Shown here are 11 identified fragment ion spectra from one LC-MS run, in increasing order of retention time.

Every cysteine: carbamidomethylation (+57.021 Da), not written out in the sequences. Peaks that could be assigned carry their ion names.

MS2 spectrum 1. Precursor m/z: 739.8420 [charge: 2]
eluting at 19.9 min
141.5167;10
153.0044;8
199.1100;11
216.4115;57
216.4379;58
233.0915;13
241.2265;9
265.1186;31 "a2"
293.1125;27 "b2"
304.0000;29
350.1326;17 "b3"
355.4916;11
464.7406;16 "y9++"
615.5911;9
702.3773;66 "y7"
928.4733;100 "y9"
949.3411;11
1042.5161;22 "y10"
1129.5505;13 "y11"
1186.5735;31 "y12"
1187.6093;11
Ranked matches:
1. YEGSNPEPTSAQAK, probability 0.90
Chemical formula: C62H95N17O25; Species: Danio rerio

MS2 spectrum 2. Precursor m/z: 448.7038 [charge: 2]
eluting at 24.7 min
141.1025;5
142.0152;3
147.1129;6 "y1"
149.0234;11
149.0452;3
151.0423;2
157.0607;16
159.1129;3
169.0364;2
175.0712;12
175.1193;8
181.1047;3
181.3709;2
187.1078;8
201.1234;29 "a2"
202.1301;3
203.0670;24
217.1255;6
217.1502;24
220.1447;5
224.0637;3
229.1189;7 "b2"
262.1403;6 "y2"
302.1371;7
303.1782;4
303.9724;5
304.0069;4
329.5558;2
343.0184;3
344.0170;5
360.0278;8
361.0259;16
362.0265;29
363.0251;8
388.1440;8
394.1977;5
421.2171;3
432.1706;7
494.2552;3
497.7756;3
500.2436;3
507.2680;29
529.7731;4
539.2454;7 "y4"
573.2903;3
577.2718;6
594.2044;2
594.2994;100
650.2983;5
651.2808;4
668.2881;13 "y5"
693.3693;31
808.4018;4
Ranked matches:
1. DLENYDK, probability 0.85
Chemical formula: C38H57N9O16; Species: Danio rerio

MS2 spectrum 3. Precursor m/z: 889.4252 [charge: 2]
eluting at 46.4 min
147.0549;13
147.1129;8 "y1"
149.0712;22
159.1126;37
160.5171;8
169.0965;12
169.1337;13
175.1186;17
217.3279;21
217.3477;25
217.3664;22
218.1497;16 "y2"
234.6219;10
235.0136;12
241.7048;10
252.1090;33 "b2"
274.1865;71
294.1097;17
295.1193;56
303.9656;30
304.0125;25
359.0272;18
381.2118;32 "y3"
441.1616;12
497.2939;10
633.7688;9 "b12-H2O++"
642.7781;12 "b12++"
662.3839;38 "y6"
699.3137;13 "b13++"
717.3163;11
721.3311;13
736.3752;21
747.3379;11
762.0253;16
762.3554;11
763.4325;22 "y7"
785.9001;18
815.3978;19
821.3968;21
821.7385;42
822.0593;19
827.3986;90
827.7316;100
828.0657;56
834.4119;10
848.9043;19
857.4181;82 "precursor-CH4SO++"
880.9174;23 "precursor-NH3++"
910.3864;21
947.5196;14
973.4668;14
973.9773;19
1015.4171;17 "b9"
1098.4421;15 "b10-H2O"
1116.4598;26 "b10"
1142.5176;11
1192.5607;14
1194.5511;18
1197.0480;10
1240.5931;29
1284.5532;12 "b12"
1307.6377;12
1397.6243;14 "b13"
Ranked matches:
1. HNNCM[+15.9949]ASALTPAIYAK, probability 0.90
Chemical formula: C75H120N22O24S2; Species: Danio rerio

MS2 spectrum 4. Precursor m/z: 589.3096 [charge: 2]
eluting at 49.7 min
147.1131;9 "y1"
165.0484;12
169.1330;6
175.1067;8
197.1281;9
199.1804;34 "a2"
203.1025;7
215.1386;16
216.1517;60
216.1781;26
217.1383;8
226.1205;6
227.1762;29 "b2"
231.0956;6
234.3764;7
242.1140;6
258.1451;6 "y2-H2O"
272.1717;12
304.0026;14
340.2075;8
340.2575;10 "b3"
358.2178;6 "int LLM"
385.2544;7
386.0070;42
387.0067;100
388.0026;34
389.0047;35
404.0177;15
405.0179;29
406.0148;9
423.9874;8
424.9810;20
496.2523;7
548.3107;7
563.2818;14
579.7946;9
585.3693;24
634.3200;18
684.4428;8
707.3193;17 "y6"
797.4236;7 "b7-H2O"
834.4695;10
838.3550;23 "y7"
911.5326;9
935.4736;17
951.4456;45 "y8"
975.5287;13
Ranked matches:
1. ILLMQESSEK, probability 0.90
Chemical formula: C50H88N12O18S; Species: Danio rerio

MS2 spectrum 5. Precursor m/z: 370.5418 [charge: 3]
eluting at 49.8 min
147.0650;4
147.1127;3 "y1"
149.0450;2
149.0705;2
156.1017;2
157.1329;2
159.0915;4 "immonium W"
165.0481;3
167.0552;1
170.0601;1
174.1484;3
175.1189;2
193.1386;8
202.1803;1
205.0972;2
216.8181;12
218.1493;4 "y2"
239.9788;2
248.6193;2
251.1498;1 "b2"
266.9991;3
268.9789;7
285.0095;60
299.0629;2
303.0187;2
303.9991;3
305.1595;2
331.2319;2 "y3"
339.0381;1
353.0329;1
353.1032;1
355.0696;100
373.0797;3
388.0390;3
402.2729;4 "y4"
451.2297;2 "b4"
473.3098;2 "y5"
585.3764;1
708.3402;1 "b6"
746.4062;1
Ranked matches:
1. IHEAWAALAK, probability 0.90
Chemical formula: C52H80N14O13; Species: Danio rerio

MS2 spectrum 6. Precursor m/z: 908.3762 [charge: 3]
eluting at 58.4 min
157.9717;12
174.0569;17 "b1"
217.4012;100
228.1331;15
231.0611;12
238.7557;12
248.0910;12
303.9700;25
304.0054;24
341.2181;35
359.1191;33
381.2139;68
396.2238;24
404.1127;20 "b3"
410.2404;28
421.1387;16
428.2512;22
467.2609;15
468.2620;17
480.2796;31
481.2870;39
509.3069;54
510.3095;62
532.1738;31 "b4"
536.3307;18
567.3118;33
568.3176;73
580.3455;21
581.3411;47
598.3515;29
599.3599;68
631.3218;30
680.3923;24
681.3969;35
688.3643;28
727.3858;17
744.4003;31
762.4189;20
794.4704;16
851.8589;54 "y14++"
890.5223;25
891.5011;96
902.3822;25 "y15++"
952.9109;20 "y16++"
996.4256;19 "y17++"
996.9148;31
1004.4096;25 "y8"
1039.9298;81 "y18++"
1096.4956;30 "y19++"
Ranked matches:
1. [+42.0106]-MDDQISSTTPSYDVHHDDEGEFR, probability 0.90
Chemical formula: C113H163N31O46S; Species: Danio rerio

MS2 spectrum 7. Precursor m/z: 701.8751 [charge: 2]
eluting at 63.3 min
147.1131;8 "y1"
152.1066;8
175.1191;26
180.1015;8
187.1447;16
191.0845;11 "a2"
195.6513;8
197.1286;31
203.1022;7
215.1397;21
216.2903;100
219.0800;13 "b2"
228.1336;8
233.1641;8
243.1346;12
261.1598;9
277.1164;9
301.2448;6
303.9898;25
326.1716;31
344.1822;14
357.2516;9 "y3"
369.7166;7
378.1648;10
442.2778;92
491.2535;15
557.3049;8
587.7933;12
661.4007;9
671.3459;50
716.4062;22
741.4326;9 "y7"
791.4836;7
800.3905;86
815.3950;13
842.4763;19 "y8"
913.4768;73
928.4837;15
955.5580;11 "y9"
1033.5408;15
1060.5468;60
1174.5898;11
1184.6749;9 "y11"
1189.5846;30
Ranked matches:
1. M[+15.9949]ATQLTGPVMPIK, probability 0.90
Chemical formula: C61H107N15O18S2; Species: Danio rerio
Probably mixed in: LTEFLENDPAVR (2+, m/z 702.36): y1 175.1191, b2 215.1397, b3 344.1822, y4 442.2778, b4 491.2535, y5 557.3049, y6 671.3459, y7 800.3905, y8 913.4768, y9 1060.5468, y10 1189.5846

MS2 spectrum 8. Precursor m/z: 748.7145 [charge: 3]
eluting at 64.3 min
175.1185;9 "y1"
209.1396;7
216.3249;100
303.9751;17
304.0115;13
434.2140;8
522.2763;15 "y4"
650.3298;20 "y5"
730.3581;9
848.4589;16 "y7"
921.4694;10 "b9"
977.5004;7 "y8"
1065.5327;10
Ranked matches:
1. LHTVDIGGQGTTSEVVQSIM[+15.9949]R, probability 0.90
Chemical formula: C93H158N28O34S; Species: Danio rerio

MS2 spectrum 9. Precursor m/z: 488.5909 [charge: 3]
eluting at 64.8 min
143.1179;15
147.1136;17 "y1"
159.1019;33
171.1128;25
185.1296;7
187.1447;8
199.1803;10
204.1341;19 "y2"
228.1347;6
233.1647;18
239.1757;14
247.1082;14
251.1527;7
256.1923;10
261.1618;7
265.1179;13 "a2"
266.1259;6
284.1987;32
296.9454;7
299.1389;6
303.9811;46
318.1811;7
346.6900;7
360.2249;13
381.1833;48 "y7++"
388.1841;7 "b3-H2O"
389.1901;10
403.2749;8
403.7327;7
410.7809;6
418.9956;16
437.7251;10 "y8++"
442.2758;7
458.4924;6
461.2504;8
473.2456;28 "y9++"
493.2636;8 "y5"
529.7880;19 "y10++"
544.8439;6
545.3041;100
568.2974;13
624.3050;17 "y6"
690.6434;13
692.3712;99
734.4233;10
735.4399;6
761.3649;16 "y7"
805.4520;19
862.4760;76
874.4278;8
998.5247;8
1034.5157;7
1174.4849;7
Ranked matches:
1. EYIIALHMTSTGK, probability 0.99
Chemical formula: C65H106N16O20S; Species: Danio rerio

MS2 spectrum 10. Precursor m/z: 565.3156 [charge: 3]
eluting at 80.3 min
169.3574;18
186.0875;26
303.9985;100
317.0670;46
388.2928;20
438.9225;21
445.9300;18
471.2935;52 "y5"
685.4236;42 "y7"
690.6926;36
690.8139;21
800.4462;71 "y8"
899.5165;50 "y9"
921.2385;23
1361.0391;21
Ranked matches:
1. M[+15.9949]GLVHQLVDTLGPGLK, probability 0.90
Chemical formula: C75H128N20O22S; Species: Danio rerio

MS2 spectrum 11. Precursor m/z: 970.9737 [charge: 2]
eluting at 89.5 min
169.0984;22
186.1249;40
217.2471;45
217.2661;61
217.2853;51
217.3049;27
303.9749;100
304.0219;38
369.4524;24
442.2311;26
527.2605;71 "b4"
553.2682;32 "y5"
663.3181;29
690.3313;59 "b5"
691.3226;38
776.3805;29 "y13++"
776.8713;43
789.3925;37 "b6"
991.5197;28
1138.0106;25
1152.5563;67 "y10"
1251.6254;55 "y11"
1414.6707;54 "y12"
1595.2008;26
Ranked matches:
1. [+42.0106]-ALYHYVTQEQLSGFDK, probability 0.90
Chemical formula: C89H129N21O28; Species: Danio rerio

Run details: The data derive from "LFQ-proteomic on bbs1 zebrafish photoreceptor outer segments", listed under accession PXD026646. The sample analysed here came from Danio rerio. Digestion of the proteins employed trypsin. Acquired on Q Exactive HF with HCD.